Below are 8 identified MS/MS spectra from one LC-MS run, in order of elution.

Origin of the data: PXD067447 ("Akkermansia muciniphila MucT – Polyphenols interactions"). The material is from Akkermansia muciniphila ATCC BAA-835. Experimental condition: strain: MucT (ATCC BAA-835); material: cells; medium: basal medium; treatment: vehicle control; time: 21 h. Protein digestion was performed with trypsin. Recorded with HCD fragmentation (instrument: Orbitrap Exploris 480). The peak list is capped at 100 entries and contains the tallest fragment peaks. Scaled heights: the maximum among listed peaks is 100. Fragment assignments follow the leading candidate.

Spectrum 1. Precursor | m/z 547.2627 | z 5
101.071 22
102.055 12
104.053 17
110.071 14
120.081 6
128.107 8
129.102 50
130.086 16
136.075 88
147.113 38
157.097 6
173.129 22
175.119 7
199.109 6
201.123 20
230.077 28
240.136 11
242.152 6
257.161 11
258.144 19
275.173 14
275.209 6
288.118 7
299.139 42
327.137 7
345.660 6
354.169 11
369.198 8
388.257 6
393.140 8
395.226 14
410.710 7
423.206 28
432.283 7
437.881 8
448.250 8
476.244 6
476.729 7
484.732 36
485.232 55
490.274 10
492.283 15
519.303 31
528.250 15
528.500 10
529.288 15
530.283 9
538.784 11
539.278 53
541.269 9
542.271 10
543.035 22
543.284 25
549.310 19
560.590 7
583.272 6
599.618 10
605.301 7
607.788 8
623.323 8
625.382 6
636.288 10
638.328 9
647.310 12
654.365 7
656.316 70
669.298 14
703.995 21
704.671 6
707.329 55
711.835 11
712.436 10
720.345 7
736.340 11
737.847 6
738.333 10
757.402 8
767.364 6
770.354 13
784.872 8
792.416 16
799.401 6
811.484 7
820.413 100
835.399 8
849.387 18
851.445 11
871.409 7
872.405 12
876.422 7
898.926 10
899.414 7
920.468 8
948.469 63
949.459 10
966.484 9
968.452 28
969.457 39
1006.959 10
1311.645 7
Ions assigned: y1 +K (147.113) | y2 +K (275.209) | y7 (799.401) | y11(2+) (607.788) | y12 +P (1311.645) | y12(2+) (656.316) | y12(3+) (437.881) | y13(2+) +Q (720.345) | y14(2+) +E (784.872) | y15(2+) +E (849.387) | y16(2+) +V (898.926) | y16(3+) (599.618) | y18(2+) +SE (1006.959) | y19(3+) +P (703.995) | b2 +VT (201.123) | b4 +PP (395.226) | b5 +P (492.283) | b6 +M (623.323) | y1-H2O (129.102) | y1-NH3 (130.086) | y5-NH3 (638.328) | y12-H2O(2+) (647.310) | y13-NH3(2+) (711.835) | b6-H2O (605.301) | a2 (173.129) | PPPM internal (423.206) | Imm-Q (101.071) | Imm-E (102.055) | Imm-M (104.053) | Imm-H (110.071)
Proposed peptide: VTPPPMPSEVEEQPGKDDSGHNEKK (0.99)
Mods: none
Formula: C115H182N32O43S
Mass error: +0.4 ppm
Matched intensity: 30%
Bond coverage: 14 of 24
Protein match: ATP-dependent zinc metalloprotease FtsH (ftsH, B2UMY1)
Organism: Akkermansia muciniphila
Probably mixed in: SRFMNALQK [z=2] - y2 (275.173) | y3 (388.257) | b5 (636.288) | b6 (707.329) | b7 (820.413) | y7 (851.445) | b8 (948.469)

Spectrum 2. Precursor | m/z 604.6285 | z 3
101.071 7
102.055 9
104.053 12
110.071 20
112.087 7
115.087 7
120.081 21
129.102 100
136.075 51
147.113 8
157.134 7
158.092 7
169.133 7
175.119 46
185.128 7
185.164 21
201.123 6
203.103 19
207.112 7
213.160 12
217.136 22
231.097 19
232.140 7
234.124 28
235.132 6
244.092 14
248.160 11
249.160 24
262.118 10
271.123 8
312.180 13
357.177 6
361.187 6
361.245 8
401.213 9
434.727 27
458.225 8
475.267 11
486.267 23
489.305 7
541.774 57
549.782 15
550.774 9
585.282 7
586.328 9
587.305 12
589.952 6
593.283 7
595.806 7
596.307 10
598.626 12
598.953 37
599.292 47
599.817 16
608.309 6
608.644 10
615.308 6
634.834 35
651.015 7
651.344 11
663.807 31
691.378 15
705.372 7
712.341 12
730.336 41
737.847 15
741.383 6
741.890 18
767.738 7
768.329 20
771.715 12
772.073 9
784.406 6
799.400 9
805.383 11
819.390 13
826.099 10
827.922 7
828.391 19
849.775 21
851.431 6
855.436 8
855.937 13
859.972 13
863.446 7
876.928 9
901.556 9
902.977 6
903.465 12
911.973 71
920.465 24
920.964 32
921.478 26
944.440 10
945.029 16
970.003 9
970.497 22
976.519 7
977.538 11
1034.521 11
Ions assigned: y1 +R (175.119) | y6 (712.341) | y7(2+) +R (434.727) | y9(2+) +VD (541.774) | y10(2+) +D (599.292) | y11(2+) +E (663.807) | y14(2+) +LTD (828.391) | b4 (486.267) | b5 +E (615.308) | b6 +D (730.336) | b8 +VD (944.440) | b9(2+) +R (550.774) | b13(2+) (737.847) | b14(2+) +Y (819.390) | y1-NH3 (158.092) | y7-NH3 (851.431) | prec-H2O(3+) (598.626) | prec-NH3(3+) (598.953) | Imm-E (102.055) | Imm-R-NH3 (112.087) | Imm-Y (136.075)
Proposed peptide: RLTDEDVDRLCASYR (0.99)
Mods: none
Formula: C74H122N24O27S
Mass error: +0.3 ppm
Matched intensity: 30%
Bond coverage: 8 of 14
Protein match: Biotin synthase (bioB, B2UNW0)
Organism: Akkermansia muciniphila

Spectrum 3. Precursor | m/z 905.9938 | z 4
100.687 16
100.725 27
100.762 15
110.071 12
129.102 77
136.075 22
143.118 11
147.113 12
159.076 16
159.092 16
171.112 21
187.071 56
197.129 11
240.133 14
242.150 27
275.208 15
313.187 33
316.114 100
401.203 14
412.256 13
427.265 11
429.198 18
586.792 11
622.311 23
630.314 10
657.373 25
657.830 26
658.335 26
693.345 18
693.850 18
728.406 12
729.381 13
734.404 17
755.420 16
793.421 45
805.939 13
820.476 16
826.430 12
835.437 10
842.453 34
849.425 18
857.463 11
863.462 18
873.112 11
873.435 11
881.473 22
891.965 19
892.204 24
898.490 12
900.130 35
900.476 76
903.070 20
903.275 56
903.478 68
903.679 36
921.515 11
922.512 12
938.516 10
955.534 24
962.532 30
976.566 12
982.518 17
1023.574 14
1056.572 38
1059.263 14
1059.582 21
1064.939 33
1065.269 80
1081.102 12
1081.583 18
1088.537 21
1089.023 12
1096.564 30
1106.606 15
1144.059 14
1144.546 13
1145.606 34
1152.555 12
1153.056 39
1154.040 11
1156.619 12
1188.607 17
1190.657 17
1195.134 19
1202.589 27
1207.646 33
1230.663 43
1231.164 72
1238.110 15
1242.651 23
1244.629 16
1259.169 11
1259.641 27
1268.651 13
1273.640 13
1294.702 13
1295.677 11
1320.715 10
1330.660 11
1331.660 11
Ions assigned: y1 +K (147.113) | y5 (657.373) | y6 +A (728.406) | y7 +N (842.453) | y8 +L (955.534) | y9 +T (1056.572) | y10 +W (1242.651) | y15(2+) (898.490) | y29(3+) (1064.939) | b2 +GE (187.071) | b3 +E (316.114) | b4 +I (429.198) | b11 (1096.564) | y1-H2O (129.102) | y8-NH3 (938.516) | a2 (159.076) | a4 (401.203) | Imm-H (110.071) | Imm-Y (136.075) | Imm-W (159.092) | y29(3+) 13C (1065.269)
Proposed peptide: GEEIPAGEKGKITSTLTLKNPTLWTLNAPHLYK (0.90)
Mods: none
Formula: C165H266N42O49
Mass error: -4.2 ppm
Matched intensity: 29%
Bond coverage: 12 of 32
Protein match: Glycoside hydrolase family 2 sugar binding (Amuc_0290, B2UMS6)
Organism: Akkermansia muciniphila

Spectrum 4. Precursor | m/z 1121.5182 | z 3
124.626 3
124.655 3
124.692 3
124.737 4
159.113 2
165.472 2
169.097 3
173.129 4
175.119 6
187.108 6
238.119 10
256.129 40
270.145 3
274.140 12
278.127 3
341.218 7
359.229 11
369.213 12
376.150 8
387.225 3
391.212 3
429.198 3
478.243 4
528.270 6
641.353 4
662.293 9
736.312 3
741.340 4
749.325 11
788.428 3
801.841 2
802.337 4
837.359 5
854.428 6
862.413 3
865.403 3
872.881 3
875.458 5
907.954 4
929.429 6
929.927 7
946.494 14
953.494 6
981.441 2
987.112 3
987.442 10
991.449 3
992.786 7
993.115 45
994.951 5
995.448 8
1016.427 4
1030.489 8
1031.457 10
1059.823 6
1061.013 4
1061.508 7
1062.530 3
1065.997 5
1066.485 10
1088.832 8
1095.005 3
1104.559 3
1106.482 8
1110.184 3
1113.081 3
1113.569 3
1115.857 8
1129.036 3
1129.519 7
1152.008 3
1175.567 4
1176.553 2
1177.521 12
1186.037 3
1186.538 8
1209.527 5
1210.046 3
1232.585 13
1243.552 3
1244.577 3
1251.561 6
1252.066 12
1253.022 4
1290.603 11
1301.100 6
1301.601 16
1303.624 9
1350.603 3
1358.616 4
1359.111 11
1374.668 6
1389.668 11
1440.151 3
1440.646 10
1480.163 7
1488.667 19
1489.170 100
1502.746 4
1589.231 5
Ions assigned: y1 +R (175.119) | y2 +C (278.127) | y3 +I (391.212) | y4 +H (528.270) | y5 +L (641.353) | y6 +F (788.428) | y7 +S (875.458) | y8 +A (946.494) | y9 +D (1061.508) | y10 +N (1175.567) | y11 +G (1232.585) | y12 +A (1303.624) | y13 +A (1374.668) | y20(2+) (1129.036) | y21(2+) +N (1186.037) | y22(2+) +M (1251.561) | y23(2+) +V (1301.100) | y24(2+) +D (1358.616) | y25(2+) +Y (1440.151) | y26(2+) +P (1488.667) | b2 +VS (187.108) | b3 +S (274.140) | b4 +L (387.225) | b16(2+) (929.429) | b17(2+) +M (994.951) | b19(2+) +AA (1065.997) | y21-NH3(2+) (1177.521) | y26-NH3(2+) (1480.163) | b2-H2O (169.097) | b3-H2O (256.129) | b4-H2O (369.213) | a2 (159.113) | a4 (359.229) | prec-NH3(3+) (1115.857) | PYD internal (376.150) | b16(2+) 13C (929.927) | b17(2+) 13C (995.448) | y21(2+) 13C (1186.538) | y22(2+) 13C (1252.066) | y23(2+) 13C (1301.601) | y24(2+) 13C (1359.111)
Proposed peptide: VSSLPYDVMNHREAEEMAAGNDASFLHICR (0.99)
Mods: none
Formula: C142H220N42O47S3
Mass error: +1.5 ppm
Matched intensity: 44%
Bond coverage: 23 of 29
Protein match: DUF1015 domain-containing protein (Amuc_0704, B2UQ06)
Organism: Akkermansia muciniphila

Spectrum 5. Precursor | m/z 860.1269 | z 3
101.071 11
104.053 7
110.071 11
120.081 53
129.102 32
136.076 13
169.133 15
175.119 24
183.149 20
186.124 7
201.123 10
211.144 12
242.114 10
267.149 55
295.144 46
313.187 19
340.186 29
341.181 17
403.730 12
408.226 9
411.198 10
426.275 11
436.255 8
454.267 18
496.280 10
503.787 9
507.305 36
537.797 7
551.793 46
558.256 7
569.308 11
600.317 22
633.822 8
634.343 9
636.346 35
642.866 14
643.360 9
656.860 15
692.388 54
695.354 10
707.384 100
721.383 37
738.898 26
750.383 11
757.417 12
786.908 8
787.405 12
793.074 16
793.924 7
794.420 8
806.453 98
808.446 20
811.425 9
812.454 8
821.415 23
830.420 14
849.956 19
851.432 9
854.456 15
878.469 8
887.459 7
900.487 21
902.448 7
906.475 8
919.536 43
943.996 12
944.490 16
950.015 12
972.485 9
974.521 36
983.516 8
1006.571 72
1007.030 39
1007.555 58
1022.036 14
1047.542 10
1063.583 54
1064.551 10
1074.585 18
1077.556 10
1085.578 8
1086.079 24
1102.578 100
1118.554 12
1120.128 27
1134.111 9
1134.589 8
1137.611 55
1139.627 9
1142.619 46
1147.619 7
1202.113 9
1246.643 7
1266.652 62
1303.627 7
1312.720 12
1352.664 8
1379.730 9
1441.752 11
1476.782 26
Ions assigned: y1 +R (175.119) | y4 +GFK (507.305) | y5 +E (636.346) | y6 +A (707.384) | y7 +V (806.453) | y7(2+) (403.730) | y8 +L (919.536) | y9 +S (1006.571) | y9(2+) (503.787) | y10 +M (1137.611) | y10(2+) (569.308) | y11 +E (1266.652) | y11(2+) (633.822) | y12 +I (1379.730) | y13 +P (1476.782) | y13(2+) (738.898) | y17(2+) (943.996) | y18(2+) +R (1022.036) | y19(2+) +Q (1086.079) | y20(2+) +L (1142.619) | b2 +FF (295.144) | b3 +L (408.226) | b5 +QR (692.388) | b8 +PGQ (974.521) | b9 +Q (1102.578) | b9(2+) (551.793) | b10(2+) +P (600.317) | b11 +I (1312.720) | b11(2+) (656.860) | b12 +E (1441.752) | b12(2+) (721.383) | b13(2+) +M (786.908) | b14(2+) +S (830.420) | y14-H2O(2+) (793.924) | y14-NH3(2+) (794.420) | y19-NH3(2+) (1077.556) | y20-NH3(2+) (1134.111) | b14-H2O(2+) (821.415) | a2 (267.149) | a9 (1074.585) | prec-NH3(3+) (854.456) | PI-CO internal (183.149) | SL internal (201.123) | PI internal (211.144) | PIE internal (340.186) | PGQQ internal (411.198) | PIEMS internal (558.256) | Imm-Q (101.071) | Imm-M (104.053) | Imm-F (120.081) | b13(2+) 13C (787.405) | y17(2+) 13C (944.490)
Proposed peptide: FFLQRPGQQPIEMSLVAEGFKR (0.99)
Mods: none
Formula: C118H184N32O31S
Mass error: +2.4 ppm
Matched intensity: 68%
Bond coverage: 16 of 21
Protein match: Putative ATP-binding protein (Amuc_0350, B2UMY3)
Organism: Akkermansia muciniphila

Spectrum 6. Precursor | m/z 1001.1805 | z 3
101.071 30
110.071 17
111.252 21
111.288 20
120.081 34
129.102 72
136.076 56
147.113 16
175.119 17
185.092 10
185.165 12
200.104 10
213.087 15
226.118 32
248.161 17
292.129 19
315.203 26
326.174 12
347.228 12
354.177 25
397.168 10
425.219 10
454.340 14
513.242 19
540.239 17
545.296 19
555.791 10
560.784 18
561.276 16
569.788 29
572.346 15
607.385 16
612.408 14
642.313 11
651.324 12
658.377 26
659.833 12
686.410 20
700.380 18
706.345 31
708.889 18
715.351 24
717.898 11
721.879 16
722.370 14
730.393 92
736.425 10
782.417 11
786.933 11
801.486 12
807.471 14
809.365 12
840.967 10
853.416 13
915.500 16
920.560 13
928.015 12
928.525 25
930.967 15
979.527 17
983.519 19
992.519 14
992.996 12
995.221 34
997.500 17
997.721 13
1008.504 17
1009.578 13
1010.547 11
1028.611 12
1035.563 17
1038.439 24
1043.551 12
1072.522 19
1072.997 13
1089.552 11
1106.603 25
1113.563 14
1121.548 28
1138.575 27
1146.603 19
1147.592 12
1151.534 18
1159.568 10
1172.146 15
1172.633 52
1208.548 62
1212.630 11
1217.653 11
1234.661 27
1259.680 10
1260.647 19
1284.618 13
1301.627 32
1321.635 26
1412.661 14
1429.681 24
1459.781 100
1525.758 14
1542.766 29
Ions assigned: y1 +K (147.113) | y2 +T (248.161) | y3 +V (347.228) | y5 +FI (607.385) | y6 +E (736.425) | y7 +A (807.471) | y8 +L (920.560) | y9 +D (1035.563) | y10 +A (1106.603) | y11 +Q (1234.661) | y13 +PQ (1459.781) | y13(2+) (730.393) | y14(2+) +I (786.933) | b2 +QA (200.104) | b10(2+) (513.242) | b11 +L (1138.575) | b11(2+) (569.788) | b12 +Y (1301.627) | b12(2+) (651.324) | b13 +Q (1429.681) | b13(2+) (715.351) | b14 +I (1542.766) | y1-H2O (129.102) | y10-NH3(2+) (545.296) | y11-NH3 (1217.653) | y13-NH3(2+) (721.879) | b4-H2O (354.177) | b11-NH3 (1121.548) | b11-H2O(2+) (560.784) | b11-NH3(2+) (561.276) | b12-NH3 (1284.618) | b12-H2O(2+) (642.313) | b13-NH3 (1412.661) | b13-H2O(2+) (706.345) | b14-NH3 (1525.758) | b20-NH3(2+) (1089.552) | a1 (101.071) | PQ internal (226.118) | YQ internal (292.129) | PQQAD internal (540.239) | Imm-H (110.071) | Imm-F (120.081) | Imm-Y (136.076)
Proposed peptide: QAATLVHCSNLYQIPQQADLAEFIVTK (0.90)
Mods: none
Formula: C134H213N35O41S
Mass error: -6.1 ppm
Matched intensity: 53%
Bond coverage: 16 of 26
Protein match: Acetylornithine and succinylornithine aminotransferase (Amuc_0872, B2UQH0)
Organism: Akkermansia muciniphila

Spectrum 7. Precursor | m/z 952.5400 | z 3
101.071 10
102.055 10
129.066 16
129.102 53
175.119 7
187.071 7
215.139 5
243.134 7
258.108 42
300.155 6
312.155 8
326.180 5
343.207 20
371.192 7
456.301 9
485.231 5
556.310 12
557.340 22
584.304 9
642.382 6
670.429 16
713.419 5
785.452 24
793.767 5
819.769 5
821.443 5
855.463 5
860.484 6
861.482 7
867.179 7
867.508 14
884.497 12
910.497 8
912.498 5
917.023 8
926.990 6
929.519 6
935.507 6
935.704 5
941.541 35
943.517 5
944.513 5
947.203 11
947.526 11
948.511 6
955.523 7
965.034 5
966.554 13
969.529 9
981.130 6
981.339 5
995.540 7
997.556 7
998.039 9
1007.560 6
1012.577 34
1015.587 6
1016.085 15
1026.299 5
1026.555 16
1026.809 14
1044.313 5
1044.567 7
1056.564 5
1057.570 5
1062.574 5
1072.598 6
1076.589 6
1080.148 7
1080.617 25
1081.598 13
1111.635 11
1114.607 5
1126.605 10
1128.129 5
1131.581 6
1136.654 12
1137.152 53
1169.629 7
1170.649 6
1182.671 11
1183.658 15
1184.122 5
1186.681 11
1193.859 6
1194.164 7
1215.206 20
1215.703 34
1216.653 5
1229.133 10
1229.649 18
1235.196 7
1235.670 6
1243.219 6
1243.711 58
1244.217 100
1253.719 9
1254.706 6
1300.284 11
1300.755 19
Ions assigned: y17(2+) (1015.587) | y19(2+) +LE (1136.654) | y22(2+) +GGV (1243.219) | b2 +AG (129.066) | b3 +E (258.108) | b4 +L (371.192) | b6 +GG (485.231) | b7 +V (584.304) | y1-H2O (129.102) | b19-NH3(2+) (998.039) | b21-NH3(2+) (1126.605) | a2 (101.071) | a7 (556.310) | Imm-E (102.055)
Proposed peptide: AGELGGVLEVVLNRLAEYQEKAQKLK (0.90)
Mods: none
Formula: C127H215N35O39
Mass error: +2.3 ppm
Matched intensity: 17%
Bond coverage: 6 of 25
Protein match: Type II secretion system protein (Amuc_1584, B2ULL7)
Organism: Akkermansia muciniphila

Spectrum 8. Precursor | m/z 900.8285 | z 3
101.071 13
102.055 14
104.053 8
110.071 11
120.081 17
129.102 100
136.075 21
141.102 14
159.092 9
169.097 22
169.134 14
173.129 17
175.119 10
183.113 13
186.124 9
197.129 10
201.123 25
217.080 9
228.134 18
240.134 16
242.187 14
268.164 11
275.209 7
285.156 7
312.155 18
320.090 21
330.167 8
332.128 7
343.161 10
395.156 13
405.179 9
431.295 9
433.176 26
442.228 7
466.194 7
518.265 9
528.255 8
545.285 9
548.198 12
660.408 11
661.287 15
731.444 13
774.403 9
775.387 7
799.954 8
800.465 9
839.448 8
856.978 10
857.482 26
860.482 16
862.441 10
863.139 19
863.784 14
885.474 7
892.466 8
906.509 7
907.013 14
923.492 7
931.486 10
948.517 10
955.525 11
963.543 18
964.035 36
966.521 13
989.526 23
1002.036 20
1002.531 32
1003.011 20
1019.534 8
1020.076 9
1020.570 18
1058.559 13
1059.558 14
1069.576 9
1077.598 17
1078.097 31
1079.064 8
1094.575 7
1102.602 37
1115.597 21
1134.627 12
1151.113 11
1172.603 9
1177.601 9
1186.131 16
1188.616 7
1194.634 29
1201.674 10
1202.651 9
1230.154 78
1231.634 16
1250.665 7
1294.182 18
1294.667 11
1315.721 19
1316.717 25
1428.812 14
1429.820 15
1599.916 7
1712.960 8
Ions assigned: y1 +R (175.119) | y4 +PSW (545.285) | y6 +MV (775.387) | y10 (1177.601) | y13(2+) +RLT (774.403) | y17(2+) (966.521) | y18(2+) +A (1002.036) | y19(2+) +L (1058.559) | y20(2+) +N (1115.597) | y21(2+) +A (1151.113) | y22(2+) +S (1194.634) | y23(2+) +A (1230.154) | y24(2+) +K (1294.182) | y24(3+) (863.139) | b2 +IK (242.187) | b19(2+) (963.543) | y4-NH3 (528.255) | y22-NH3(2+) (1186.131) | b20-H2O(2+) (1020.076) | b20-NH3(2+) (1020.570) | Imm-E (102.055) | Imm-M (104.053) | Imm-W (159.092) | y18(2+) 13C (1002.531)
Proposed peptide: IKASANLAAALERLTMLASMVPSWR (0.99)
Mods: none
Formula: C119H202N34O33S2
Mass error: +0.8 ppm
Matched intensity: 27%
Bond coverage: 13 of 24
Protein match: Enolase C-terminal domain-containing protein (Amuc_1816, B2UN23)
Organism: Akkermansia muciniphila